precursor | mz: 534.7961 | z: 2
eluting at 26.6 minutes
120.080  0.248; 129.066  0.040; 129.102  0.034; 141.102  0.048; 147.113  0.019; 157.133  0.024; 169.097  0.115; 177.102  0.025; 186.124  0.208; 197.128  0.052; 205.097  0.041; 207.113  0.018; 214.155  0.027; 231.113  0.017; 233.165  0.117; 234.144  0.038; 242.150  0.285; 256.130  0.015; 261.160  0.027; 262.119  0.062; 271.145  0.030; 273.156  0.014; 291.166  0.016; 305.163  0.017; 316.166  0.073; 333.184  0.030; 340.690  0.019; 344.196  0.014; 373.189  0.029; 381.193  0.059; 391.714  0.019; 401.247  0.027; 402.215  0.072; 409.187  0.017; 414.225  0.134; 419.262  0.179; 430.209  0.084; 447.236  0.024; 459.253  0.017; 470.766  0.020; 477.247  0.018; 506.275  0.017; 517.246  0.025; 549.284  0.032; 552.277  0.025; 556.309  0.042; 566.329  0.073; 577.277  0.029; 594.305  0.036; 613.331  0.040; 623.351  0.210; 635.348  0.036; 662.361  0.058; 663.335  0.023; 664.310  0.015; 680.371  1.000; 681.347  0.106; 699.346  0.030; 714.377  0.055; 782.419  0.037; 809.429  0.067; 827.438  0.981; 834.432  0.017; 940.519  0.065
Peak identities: imm. F 120.080 | b2+ 129.066 | y1-H2O+ 129.102 | y1+ 147.113 | internal FG-CO 177.102 | internal FG 205.097 | a3+ 214.155 | internal IF-CO 233.165 | y2+ 234.144 | b3+ 242.150 | internal IF 261.160 | internal FGG 262.119 | internal K(cam)S 273.156 | y6++ 340.690 | y3-H2O+ 401.247 | internal FGGF 409.187 | y7++ 414.225 | y3+ 419.262 | internal GGFK(cam) 447.236 | y8++ 470.766 | internal GFK(cam)S 477.247 | y4+ 566.329 | y5+ 623.351 | y6-H2O+ 662.361 | y6+ 680.371 | y7-H2O+ 809.429 | y7+ 827.438 | y8+ 940.519
Sequence: GAIFGGFK(cam)SK
Assignment confidence: low
Precursor neutral mass: 1067.578 Da

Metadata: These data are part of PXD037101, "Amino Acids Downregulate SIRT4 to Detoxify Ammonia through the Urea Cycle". This one is from Mus musculus. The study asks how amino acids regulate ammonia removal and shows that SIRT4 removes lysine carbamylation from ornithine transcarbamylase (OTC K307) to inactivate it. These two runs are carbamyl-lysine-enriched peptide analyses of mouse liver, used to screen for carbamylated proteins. FASP digestion with trypsin, immunoaffinity enrichment of carbamyl-lysine peptides with a pan-anti-carbamyl lysine antibody, desalting; nanoLC C18 reversed-phase on an Orbitrap Fusion Lumos, data-dependent acquisition with HCD fragmentation. The protease here was trypsin. Precursors were fragmented using HCD; instrument: Orbitrap Fusion Lumos.